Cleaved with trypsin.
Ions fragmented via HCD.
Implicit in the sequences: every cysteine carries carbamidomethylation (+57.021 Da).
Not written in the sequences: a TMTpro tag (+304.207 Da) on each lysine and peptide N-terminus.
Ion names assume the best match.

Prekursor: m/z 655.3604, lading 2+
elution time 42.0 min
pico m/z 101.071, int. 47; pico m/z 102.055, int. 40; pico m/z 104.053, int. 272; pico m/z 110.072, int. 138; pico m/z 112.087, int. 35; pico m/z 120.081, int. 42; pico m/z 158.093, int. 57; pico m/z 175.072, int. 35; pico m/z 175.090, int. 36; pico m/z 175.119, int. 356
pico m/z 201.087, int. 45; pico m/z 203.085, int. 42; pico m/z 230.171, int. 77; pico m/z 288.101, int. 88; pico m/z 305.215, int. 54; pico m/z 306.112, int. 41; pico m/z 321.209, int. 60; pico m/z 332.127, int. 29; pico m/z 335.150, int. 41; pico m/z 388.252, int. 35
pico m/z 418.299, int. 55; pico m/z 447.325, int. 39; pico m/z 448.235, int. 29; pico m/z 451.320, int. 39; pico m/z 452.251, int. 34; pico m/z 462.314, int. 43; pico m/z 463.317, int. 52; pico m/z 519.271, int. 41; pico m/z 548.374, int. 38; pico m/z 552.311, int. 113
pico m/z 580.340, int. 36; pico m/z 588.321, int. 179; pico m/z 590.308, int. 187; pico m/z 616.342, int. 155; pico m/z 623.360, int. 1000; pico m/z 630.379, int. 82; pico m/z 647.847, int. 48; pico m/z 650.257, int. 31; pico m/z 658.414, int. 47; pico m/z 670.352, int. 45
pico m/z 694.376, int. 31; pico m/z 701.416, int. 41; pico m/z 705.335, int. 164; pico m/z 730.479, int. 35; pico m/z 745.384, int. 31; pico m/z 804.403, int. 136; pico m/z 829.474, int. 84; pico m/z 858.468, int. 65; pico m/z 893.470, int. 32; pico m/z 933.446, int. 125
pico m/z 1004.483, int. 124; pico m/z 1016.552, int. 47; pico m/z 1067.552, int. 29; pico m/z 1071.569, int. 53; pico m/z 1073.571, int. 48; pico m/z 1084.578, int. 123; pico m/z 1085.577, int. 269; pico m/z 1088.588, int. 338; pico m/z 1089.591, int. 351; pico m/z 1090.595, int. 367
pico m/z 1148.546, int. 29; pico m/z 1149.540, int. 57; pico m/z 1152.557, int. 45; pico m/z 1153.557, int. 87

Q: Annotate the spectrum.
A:
* 175.119 = y1 +R
* 616.342 = y5
* 745.384 = y6 +E
* 858.468 = y7 +L
* 452.251 = b1 +M[+15.9949]
* 694.376 = b3 +LE
* 893.470 = b5 +AQ
* 158.093 = y1-NH3
* 630.379 = b3-CH4SO
* 701.416 = b4-CH4SO
* 829.474 = b5-CH4SO
* 623.360 = prec-CH4SO++
* 101.071 = Q immonium
* 102.055 = E immonium
* 104.053 = M immonium
* 112.087 = R-NH3 immonium
* 305.215 = tag ion

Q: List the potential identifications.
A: M[+15.9949]LEAQLER (near certain, 99%)

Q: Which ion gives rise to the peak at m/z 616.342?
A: The signal at m/z 616.342 corresponds to y5, namely the last 5 residues (AQLER), charge 1+.

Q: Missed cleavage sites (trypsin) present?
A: No missed sites.

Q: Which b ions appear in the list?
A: b1, b3 and b5.